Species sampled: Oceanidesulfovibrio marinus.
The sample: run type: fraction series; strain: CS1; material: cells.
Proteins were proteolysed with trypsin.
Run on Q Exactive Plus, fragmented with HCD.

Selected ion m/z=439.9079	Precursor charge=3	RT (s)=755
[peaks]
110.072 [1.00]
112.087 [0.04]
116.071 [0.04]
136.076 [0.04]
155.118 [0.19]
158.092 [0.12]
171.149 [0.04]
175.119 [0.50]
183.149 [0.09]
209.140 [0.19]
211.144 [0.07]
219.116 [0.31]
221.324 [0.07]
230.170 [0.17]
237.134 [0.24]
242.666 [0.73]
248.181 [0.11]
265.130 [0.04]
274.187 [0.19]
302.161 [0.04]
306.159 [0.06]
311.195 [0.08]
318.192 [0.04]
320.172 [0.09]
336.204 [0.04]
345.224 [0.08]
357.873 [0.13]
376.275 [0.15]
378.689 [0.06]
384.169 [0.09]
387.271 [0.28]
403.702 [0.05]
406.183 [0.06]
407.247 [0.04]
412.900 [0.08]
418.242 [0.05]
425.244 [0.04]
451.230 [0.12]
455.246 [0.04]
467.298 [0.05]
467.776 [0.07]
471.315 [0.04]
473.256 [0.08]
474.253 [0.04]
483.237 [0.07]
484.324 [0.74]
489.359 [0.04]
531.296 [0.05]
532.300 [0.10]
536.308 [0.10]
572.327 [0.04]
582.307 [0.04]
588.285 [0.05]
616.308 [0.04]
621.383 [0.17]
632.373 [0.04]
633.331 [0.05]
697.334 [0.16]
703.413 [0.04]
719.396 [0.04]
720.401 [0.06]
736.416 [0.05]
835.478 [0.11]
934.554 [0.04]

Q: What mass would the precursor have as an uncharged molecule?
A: 1316.702 Da, from (m/z − 1.00728) × 3.

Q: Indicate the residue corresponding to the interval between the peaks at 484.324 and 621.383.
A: A residue mass of 137.059, that of histidine (H), matches the observed gap of 137.059.

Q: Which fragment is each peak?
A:
  175.119 y1
  274.187 y2
  387.271 y3
  484.324 y4
  242.666 y4^2+
  621.383 y5
  311.195 y5^2+
  736.416 y6
  835.478 y7
  418.242 y7^2+
  934.554 y8
  467.776 y8^2+
  536.308 y9^2+
  357.873 y9^3+
  384.169 b3
  483.237 b4
  582.307 b5
  697.334 b6
  158.092 y1-NH3
  467.298 y4-NH3
  320.172 b3-CH4SO
  633.331 b6-CH4SO
  219.116 a2
  455.246 a4
  183.149 int. PL-CO
  209.140 int. VH-CO
  211.144 int. PL
  237.134 int. VH
  336.204 int. VHV
  451.230 int. HVVD
  110.072 Imm-H
  112.087 Imm-R-NH3

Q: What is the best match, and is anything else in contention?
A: M(+15.99)VHVVDHPLVR, 99%